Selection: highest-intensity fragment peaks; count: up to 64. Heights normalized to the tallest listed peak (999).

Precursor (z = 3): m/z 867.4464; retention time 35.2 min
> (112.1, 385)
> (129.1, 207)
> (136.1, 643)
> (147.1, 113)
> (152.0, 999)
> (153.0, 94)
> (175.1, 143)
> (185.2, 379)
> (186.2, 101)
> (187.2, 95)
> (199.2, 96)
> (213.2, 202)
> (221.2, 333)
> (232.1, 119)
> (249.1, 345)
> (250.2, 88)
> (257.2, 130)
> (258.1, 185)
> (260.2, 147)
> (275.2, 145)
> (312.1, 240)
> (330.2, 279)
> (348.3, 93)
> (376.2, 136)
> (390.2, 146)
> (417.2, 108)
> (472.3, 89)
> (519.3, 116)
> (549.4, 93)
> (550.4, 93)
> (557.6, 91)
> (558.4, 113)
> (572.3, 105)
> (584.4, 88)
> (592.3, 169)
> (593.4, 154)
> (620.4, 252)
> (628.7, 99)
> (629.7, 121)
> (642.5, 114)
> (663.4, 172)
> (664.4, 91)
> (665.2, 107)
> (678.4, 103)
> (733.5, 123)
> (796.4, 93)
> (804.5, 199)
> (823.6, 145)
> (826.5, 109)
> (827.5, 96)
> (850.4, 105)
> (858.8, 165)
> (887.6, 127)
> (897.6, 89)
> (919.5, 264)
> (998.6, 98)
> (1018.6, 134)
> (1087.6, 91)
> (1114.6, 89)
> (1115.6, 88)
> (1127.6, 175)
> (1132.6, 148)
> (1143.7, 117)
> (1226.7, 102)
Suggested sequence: LVYEHTAKGDVAALNVDALTEDQK [near certain]
Modifications: none; Precursor mass error: +1.7 ppm; Bonds covered: 14 of 23; Protein: Leucine--tRNA ligase (leuS, Q8XBN8); Position in protein: 676-699; Order not fixed by the main ion series: L1-V2, E4-D10, V11-A13
Assignments:
- imm. Y, 136.1
- a2, 185.2
- y8, 919.5
- y5, 620.4
- y1-H2O, 129.1
- b2, 213.2
- y7, 804.5
- y10, 1132.6
- y4++, 260.2
- y3, 390.2
- y2, 275.2
- b3, 376.2
- y9, 1018.6
- y6, 733.5
- y4, 519.3
- y1, 147.1
- b13++, 678.4
- a3, 348.3
- b10, 1114.6

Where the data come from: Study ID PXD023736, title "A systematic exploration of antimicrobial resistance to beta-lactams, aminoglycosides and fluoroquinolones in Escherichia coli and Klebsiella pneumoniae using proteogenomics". Sampled organism(s): Escherichia coli. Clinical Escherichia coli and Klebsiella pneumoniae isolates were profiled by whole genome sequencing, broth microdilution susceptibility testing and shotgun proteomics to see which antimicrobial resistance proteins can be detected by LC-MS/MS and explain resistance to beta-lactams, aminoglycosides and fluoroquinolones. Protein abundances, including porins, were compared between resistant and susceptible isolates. Sample details: material: cell pellet; medium: Mueller-Hinton II broth; time: overnight culture. The protease used was trypsin. The instrument in this experiment was Orbitrap Fusion Lumos; ions were fragmented by HCD. Low-resolution MS/MS; allow 0.5 m/z on fragment masses.